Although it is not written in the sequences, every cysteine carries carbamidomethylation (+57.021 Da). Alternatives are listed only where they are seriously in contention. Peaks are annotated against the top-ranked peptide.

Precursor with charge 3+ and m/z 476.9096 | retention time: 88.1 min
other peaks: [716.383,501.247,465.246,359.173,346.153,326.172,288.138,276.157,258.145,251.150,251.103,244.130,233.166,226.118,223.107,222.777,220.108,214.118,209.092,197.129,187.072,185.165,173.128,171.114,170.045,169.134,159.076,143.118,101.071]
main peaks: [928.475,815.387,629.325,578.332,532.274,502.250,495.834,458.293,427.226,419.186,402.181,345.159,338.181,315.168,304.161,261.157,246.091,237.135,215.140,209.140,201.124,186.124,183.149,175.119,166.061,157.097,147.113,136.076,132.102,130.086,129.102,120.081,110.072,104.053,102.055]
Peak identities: {"175.12": "y1 +R", "304.16": "y2 +E", "419.19": "y3 +D", "532.27": "y4 +I", "629.33": "y5 +P", "315.17": "y5++", "815.39": "y7 +GE", "928.48": "y8 +I", "157.10": "b1 +[+43.0058]-I", "288.14": "b2 +M", "402.18": "b3 +N", "501.25": "b4 +V", "129.10": "a1", "326.17": "internal PID", "345.16": "internal MNV", "102.06": "immonium E", "104.05": "immonium M"}
Likeliest peptide: [+43.0058]-IMNVIGEPIDER 99%
Elemental formula: C60H101N17O21S | Monoisotopic mass: 1427.7079 Da | Precursor mass error: -0.6 ppm | Protein's organism: Homo sapiens | Order not fixed by the main ion series: G6-E7

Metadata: The specimen is from Homo sapiens. Digestion was done with trypsin. The spectra were recorded with HCD fragmentation.